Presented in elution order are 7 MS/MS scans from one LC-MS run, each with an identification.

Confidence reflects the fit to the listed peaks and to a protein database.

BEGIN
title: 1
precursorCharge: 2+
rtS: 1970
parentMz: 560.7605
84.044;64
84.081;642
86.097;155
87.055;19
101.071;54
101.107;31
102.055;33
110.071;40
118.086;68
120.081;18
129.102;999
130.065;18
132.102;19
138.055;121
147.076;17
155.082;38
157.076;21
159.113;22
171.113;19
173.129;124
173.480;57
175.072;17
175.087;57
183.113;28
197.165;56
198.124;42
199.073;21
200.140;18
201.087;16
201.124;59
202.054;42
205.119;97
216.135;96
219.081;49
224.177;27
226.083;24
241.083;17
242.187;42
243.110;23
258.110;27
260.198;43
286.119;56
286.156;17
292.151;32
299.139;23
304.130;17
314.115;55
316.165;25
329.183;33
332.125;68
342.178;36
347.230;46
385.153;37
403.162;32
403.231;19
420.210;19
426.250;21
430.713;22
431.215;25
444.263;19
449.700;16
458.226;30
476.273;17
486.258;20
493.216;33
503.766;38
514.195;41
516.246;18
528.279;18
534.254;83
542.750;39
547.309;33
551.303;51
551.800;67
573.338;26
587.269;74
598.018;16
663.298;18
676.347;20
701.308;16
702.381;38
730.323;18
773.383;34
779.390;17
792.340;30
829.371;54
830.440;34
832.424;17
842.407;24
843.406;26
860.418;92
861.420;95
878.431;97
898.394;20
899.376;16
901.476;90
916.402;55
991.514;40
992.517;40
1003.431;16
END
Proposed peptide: SLQEENQSSV
Confidence: 0.99
Matched peaks: imm. E-18 = 84.04, imm. L/I = 86.10, imm. N = 87.06, imm. Q = 101.07, imm. E = 102.06, y1 = 118.09, a2 = 173.13, b2-18 = 183.11, b2 = 201.12, y2 = 205.12, y3 = 292.15, b3 = 329.18, y4 = 420.21, b4 = 458.23, y5-18 = 516.25, y5 = 534.25, b5 = 587.27, y6 = 663.30, b6 = 701.31, y7 = 792.34, b7 = 829.37, b8-18 = 898.39, b8-17 = 899.38, b8 = 916.40, b9 = 1003.43

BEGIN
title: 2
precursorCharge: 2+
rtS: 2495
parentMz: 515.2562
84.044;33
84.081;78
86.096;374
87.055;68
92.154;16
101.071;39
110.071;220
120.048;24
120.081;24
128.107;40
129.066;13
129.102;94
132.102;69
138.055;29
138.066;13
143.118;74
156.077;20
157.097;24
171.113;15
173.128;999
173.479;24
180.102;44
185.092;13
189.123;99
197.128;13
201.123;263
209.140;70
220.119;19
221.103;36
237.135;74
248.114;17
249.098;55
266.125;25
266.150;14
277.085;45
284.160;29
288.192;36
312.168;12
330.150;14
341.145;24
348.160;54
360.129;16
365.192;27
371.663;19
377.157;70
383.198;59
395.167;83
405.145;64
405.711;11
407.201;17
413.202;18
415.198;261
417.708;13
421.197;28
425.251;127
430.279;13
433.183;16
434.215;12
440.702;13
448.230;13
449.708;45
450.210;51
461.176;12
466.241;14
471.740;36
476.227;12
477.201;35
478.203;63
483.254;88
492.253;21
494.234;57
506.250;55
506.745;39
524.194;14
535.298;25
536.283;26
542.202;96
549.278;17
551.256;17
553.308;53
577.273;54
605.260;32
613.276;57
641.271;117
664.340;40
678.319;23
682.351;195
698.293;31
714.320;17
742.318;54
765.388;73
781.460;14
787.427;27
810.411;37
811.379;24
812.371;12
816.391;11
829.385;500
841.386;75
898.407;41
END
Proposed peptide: SLM(ox)EQHVGI
Confidence: 0.99
Matched peaks: imm. E-18 = 84.04, imm. L/I = 86.10, imm. Q = 101.07, imm. H = 110.07, internal VG-28 = 129.10, y1 = 132.10, internal VG = 157.10, y2-18 = 171.11, a2 = 173.13, y2 = 189.12, b2 = 201.12, internal HV-28 = 209.14, internal HV = 237.14, internal QH = 266.13, internal M(ox)E = 277.09, b3-64 = 284.16, y3 = 288.19, b3-18 = 330.15, b3 = 348.16, internal QHV = 365.19, b6(2+) = 371.66, internal EQH-18 = 377.16, y7-64(2+) = 383.20, internal EQH = 395.17, internal M(ox)EQ = 405.15, b4-64 = 413.20, y7(2+) = 415.20, b7(2+) = 421.20, y4 = 425.25, b8-18(2+) = 440.70, b8(2+) = 449.71, b8(2+) M+1 = 450.21, y8(2+) = 471.74, b4 = 477.20, precursor-64(2+) = 483.25, internal EQHV = 494.23, precursor-18(2+) = 506.25, precursor-17(2+) = 506.75, y5-17 = 536.28, internal M(ox)EQH = 542.20, y5 = 553.31, b5 = 605.26, y6-18 = 664.34, b6-64 = 678.32, y6 = 682.35, a6 = 714.32, b6 = 742.32, y7-64 = 765.39, y7-18 = 811.38, y7 = 829.39, b7 = 841.39, b8 = 898.41

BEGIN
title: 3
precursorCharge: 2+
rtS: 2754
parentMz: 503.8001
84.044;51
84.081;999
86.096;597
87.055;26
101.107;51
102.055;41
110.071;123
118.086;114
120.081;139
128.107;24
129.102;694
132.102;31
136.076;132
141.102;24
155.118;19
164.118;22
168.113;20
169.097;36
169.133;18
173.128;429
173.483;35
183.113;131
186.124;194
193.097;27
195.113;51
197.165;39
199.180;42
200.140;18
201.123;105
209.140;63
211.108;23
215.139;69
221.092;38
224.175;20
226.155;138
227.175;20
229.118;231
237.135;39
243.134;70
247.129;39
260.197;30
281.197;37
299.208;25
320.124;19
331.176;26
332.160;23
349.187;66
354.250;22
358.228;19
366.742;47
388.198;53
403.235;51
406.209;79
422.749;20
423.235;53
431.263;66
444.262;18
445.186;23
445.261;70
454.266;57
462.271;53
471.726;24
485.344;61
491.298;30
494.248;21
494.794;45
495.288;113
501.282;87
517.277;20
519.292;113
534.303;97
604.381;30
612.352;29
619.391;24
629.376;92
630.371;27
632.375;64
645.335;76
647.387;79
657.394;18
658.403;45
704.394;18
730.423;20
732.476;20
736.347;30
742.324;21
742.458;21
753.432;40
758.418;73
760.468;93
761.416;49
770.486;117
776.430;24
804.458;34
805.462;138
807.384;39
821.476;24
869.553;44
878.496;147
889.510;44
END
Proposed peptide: KGYGKILEV
Confidence: 0.99
Matched peaks: imm. E-18 = 84.04, imm. K-17 = 84.08, imm. L/I = 86.10, a1 = 101.11, imm. E = 102.06, y1 = 118.09, imm. Y = 136.08, b2-18 = 168.11, b2-17 = 169.10, b2 = 186.12, y2-18 = 229.12, y2 = 247.13, internal GKI = 299.21, b3-18 = 331.18, b3-17 = 332.16, b3 = 349.19, b4-18 = 388.20, b4 = 406.21, b8(2+) = 445.26, internal YGKI = 462.27, precursor-18(2+) = 494.79, precursor-17(2+) = 495.29, b5-17 = 517.28, b5 = 534.30, a6 = 619.39, b6-18 = 629.38, b6 = 647.39, a7 = 732.48, b7-18 = 742.46, b7 = 760.47, y7 = 821.48, y8 = 878.50, b8 = 889.51

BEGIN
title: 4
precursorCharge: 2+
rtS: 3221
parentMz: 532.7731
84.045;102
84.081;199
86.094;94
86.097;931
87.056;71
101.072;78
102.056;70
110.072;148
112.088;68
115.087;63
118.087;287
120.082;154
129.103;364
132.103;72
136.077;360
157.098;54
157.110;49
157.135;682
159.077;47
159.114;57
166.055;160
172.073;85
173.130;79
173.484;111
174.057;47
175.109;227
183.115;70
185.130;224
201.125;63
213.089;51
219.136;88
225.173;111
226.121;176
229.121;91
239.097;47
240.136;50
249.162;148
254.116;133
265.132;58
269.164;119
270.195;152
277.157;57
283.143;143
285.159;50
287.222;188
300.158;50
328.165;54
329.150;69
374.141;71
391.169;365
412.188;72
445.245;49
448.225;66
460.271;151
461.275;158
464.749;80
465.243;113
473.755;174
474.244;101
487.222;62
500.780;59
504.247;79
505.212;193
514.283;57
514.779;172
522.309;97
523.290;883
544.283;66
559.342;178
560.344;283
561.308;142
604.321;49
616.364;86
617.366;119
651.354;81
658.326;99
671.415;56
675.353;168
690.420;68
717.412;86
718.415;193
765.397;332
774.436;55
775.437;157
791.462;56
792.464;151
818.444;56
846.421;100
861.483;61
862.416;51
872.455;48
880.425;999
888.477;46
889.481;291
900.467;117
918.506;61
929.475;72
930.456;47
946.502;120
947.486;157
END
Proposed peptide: ALDNERFTV
Confidence: 0.99
Matched peaks: imm. E-18 = 84.05, imm. L/I = 86.10, imm. N = 87.06, imm. E = 102.06, imm. R-17 = 112.09, y1 = 118.09, imm. F = 120.08, a2 = 157.14, b2 = 185.13, y2-18 = 201.13, y2 = 219.14, b3 = 300.16, y4 = 522.31, y5 = 651.35, y6 = 765.40, b7 = 846.42, y7-18 = 862.42, y7 = 880.43

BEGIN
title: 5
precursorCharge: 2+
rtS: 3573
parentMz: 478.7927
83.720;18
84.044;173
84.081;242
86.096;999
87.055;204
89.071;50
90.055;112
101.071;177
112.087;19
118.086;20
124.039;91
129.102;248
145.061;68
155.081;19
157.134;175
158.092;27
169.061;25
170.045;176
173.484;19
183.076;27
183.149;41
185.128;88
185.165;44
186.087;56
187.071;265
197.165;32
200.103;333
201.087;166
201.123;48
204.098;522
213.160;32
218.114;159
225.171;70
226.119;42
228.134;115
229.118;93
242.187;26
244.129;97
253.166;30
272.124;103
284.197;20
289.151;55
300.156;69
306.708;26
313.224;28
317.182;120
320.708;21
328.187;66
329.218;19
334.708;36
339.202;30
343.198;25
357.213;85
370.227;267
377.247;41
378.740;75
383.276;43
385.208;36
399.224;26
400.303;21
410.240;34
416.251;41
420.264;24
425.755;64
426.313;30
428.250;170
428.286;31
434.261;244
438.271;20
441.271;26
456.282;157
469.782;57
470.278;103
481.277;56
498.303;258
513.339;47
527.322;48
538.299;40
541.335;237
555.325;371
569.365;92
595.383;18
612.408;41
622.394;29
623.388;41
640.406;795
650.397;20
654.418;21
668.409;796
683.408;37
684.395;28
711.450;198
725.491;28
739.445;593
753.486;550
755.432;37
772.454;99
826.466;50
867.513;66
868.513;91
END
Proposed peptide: ALKDIVINA
Confidence: 0.99
Matched peaks: imm. K-17 = 84.08, imm. L/I = 86.10, imm. N = 87.06, y1 = 90.06, a2 = 157.13, b2 = 185.13, internal IV-28 = 185.17, y2-18 = 186.09, y2-17 = 187.07, internal DI-28 = 201.12, y2 = 204.10, internal IV = 213.16, internal IN = 228.13, internal DI = 229.12, internal LK = 242.19, internal KD = 244.13, y3-17 = 300.16, b3 = 313.22, y3 = 317.18, b6(2+) = 320.71, internal DIV = 328.19, internal LKD = 357.21, b7(2+) = 377.25, y4-17 = 399.22, b4-18 = 410.24, y4 = 416.25, b8-17(2+) = 425.76, b4 = 428.25, internal DIVI = 441.27, internal KDIV = 456.28, precursor-18(2+) = 469.78, precursor-17(2+) = 470.28, a5 = 513.34, b5 = 541.34, a6 = 612.41, b6-18 = 622.39, b6 = 640.41, a7 = 725.49, b7 = 753.49, y7-17 = 755.43, y7 = 772.45, y8-17 = 868.51

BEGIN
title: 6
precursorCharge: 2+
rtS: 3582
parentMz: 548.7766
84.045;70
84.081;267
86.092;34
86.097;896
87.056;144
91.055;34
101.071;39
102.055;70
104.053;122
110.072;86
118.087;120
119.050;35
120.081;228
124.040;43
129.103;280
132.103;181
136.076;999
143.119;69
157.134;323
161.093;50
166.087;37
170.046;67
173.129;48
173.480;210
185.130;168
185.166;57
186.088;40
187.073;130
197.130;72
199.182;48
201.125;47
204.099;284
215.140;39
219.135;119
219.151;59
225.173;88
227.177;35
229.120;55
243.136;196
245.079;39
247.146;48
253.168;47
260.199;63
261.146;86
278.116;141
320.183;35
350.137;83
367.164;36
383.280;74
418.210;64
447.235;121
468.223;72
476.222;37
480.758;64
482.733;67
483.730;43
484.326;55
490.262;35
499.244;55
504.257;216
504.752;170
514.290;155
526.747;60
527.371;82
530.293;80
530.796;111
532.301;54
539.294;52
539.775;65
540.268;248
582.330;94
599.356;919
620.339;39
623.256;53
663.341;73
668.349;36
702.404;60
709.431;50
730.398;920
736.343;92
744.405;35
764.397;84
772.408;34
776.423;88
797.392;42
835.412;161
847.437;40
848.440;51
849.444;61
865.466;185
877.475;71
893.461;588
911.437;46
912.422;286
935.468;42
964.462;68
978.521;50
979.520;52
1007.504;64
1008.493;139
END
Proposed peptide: RLLTDMYNA
Confidence: 0.99
Matched peaks: imm. L/I = 86.10, imm. N = 87.06, imm. M = 104.05, imm. Y = 136.08, y2-18 = 186.09, y2-17 = 187.07, internal LT-18 = 197.13, internal LL-28 = 199.18, y2 = 204.10, internal LT = 215.14, internal LL = 227.18, b2-17 = 253.17, internal YN = 278.12, y3-17 = 350.14, y3 = 367.16, b3 = 383.28, b7(2+) = 447.24, b4 = 484.33, b8(2+) = 504.26, precursor-18(2+) = 539.78, precursor-17(2+) = 540.27, b5-17 = 582.33, b5 = 599.36, a6 = 702.40, b6 = 730.40, a7 = 865.47, b7 = 893.46, b8 = 1007.50

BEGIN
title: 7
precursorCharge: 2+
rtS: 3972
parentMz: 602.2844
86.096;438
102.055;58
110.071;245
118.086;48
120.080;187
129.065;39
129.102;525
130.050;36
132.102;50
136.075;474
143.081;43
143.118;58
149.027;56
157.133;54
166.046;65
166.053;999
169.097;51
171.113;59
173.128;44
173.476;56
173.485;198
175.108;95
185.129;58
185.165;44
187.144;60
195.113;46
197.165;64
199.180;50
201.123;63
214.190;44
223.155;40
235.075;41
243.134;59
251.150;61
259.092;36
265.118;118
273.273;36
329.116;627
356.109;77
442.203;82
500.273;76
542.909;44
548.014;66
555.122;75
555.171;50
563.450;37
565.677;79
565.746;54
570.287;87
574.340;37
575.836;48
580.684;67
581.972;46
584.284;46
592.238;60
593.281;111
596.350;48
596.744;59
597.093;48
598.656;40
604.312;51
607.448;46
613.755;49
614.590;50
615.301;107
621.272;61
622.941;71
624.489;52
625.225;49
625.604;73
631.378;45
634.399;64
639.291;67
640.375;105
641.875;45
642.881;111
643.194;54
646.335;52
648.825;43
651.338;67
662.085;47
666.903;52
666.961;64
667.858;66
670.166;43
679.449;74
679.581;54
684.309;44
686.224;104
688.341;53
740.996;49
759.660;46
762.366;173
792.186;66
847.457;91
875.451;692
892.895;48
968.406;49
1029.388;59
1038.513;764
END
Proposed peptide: KLEEDFLYM(ox)
Confidence: 0.99
Matched peaks: imm. L/I = 86.10, imm. E = 102.06, imm. F = 120.08, imm. Y = 136.08, y1 = 166.05, a2 = 214.19, internal LE = 243.13, internal EE = 259.09, y2-64 = 265.12, y2 = 329.12, y3 = 442.20, b4 = 500.27, precursor-64(2+) = 570.29, precursor-18(2+) = 593.28, b5 = 615.30, b6 = 762.37, a7 = 847.46, b7 = 875.45, b8 = 1038.51

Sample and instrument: Organism: Homo sapiens. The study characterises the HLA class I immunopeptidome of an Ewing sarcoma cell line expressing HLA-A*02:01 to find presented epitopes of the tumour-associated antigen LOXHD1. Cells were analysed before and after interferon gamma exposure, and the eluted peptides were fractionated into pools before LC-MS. No protease step here; the peptides were measured undigested. MS2 spectra: HCD, acquired on Orbitrap Fusion.